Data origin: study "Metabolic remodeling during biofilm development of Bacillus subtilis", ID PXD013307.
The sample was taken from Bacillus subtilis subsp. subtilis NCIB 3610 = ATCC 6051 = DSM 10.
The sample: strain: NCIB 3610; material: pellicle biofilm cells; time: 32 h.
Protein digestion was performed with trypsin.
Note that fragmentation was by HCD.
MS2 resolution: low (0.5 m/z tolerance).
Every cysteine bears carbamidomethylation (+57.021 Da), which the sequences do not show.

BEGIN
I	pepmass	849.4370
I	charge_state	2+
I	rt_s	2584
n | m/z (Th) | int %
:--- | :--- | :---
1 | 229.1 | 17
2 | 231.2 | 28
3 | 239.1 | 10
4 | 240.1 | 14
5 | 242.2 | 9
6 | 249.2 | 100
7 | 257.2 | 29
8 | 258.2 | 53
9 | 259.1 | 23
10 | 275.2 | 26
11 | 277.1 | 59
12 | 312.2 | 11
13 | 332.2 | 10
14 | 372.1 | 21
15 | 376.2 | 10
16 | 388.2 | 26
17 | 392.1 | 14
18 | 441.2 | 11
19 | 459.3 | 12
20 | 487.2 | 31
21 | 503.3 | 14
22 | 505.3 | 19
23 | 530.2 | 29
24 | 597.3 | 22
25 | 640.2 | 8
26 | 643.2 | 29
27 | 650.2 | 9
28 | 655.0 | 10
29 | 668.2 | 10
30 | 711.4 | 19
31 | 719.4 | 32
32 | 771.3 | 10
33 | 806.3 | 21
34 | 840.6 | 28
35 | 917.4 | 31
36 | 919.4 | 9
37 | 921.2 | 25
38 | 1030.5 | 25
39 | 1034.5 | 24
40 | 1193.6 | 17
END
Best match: EFLDYLK(but)SEDIQK
P(correct): 85%
Calculated mass: 1696.8560 Da
Explained intensity: 66%
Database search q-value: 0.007
Species: Bacillus subtilis
Peak identities:
275.2,y2
388.2,y3
503.3,y4
719.4,y6
917.4,y7
459.3,y7(2+)
1030.5,y8
1193.6,y9
597.3,y9(2+)
655.0,y10(2+)
711.4,y11(2+)
277.1,b2
505.3,b4
668.2,b5
257.2,y2-18
258.2,y2-17
372.1,b3-18
487.2,b4-18
249.2,a2
640.2,a5
840.6,precursor-18(2+)